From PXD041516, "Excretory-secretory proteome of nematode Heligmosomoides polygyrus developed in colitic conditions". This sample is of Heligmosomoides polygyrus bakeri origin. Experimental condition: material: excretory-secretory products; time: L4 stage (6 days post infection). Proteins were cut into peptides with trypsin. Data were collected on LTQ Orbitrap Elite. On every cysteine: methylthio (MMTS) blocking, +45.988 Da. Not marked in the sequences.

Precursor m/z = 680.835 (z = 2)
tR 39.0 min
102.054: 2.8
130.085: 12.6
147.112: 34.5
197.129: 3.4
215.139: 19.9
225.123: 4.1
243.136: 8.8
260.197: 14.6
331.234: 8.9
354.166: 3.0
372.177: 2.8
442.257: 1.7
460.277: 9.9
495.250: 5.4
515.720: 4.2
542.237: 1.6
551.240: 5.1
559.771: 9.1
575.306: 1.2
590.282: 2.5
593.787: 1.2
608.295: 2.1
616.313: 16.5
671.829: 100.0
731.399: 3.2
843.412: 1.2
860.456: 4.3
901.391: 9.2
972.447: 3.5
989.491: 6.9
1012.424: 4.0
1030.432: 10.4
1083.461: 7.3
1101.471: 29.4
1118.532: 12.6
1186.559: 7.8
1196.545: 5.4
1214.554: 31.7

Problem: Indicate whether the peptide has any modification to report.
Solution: Nope.

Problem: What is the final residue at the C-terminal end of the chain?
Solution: Lysine (K)

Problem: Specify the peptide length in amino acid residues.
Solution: It has 11 residues.

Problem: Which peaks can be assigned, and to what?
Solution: 147.112 (y1+), 260.197 (y2+), 331.234 (y3+), 460.277 (y4+), 575.306 (y5+), 731.399 (y6+), 860.456 (y7+), 989.491 (y8+), 495.250 (y8++), 1118.532 (y9+), 559.771 (y9++), 616.313 (y10++), 243.136 (b2+), 372.177 (b3+), 901.391 (b7+), 1030.432 (b8+), 515.720 (b8++), 1101.471 (b9+), 551.240 (b9++), 1214.554 (b10+), 130.085 (y1-NH3+), 225.123 (b2-H2O+), 354.166 (b3-H2O+), 1012.424 (b8-H2O+), 1083.461 (b9-H2O+), 542.237 (b9-H2O++), 1196.545 (b10-H2O+), 102.054 (a1+), 215.139 (a2+), 1186.559 (a10+), 671.829 (p-H2O++)

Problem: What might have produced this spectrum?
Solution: ELEEERDEALK [very strong, 99%]

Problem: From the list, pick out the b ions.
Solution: b2, b3, b7, b8, b9 and b10.

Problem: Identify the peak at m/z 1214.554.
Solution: The identity of the m/z 1214.554 peak is b10+: the first 10 residues (ELEEERDEAL), charge 1+.

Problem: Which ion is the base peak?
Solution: The peak at m/z 671.829 is assigned to p-H2O++, which represents the whole peptide after loss of water.